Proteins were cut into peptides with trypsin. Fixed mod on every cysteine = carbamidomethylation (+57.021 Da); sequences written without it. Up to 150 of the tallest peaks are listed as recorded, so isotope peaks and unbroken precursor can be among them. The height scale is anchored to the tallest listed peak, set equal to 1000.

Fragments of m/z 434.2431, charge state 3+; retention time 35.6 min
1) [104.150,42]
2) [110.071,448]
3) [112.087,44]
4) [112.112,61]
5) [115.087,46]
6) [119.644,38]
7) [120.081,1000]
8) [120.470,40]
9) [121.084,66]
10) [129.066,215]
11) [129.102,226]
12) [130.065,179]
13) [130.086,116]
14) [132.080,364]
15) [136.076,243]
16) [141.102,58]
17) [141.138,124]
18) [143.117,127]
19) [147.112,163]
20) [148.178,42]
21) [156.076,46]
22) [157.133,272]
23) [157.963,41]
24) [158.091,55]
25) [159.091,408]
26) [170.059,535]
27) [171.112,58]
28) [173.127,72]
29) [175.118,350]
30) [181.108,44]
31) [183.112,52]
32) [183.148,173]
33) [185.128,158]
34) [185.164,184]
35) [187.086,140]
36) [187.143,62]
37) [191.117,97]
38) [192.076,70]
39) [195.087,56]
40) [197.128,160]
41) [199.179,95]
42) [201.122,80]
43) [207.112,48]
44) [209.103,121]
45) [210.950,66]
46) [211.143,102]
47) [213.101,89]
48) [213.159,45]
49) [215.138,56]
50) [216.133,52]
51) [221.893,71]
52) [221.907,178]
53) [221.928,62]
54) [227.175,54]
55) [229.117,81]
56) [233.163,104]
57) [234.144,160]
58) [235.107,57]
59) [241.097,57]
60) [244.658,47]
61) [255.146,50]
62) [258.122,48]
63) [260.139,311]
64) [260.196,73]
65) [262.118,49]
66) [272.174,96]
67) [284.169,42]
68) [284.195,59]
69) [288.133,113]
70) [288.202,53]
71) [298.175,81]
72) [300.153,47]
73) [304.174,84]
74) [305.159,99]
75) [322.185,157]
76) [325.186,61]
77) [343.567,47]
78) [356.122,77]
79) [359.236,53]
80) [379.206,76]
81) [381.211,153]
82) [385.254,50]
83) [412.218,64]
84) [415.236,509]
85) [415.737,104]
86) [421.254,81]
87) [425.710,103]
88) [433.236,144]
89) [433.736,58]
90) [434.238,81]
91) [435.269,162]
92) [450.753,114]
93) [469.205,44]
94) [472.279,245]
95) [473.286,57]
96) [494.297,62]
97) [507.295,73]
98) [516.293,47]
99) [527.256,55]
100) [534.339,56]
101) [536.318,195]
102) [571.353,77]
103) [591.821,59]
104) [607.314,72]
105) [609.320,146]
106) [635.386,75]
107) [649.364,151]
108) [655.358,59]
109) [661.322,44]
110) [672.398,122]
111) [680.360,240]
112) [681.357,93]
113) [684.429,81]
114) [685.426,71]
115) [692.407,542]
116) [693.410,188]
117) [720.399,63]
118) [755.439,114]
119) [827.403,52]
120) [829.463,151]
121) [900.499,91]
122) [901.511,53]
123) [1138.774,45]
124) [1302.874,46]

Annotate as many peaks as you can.
120.081 imm. F, 692.407 y(6), 415.236 y(7)++, 110.071 imm. H, 159.091 imm. W, 175.118 y(1), 260.139 a(2), 536.318 y(4), 693.410 y(6) M+1, 322.185 y(2), 829.463 y(7), 450.753 y(8)++, 288.133 b(2), 415.737 y(7)++ M+1, 305.159 b(5)++, 900.499 y(8), 304.174 y(2)-H2O, 434.238 parent+++, 379.206 int IAHG, 635.386 y(5), 507.295 y(9)++, 121.084 imm. F M+1, 591.821 y(10)-NH3++, 158.091 y(1)-NH3, 112.087 imm. R-NH3

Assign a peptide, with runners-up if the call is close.
TWIAHGVTIFR, 99%

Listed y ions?
y1, y2, y4, y5, y6, y7, y8 and y9.

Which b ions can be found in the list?
b2 and b5.

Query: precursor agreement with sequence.
By calculation the m/z is 434.2435, which means an error of -1.0 ppm.

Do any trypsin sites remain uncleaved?
Missed sites: 0.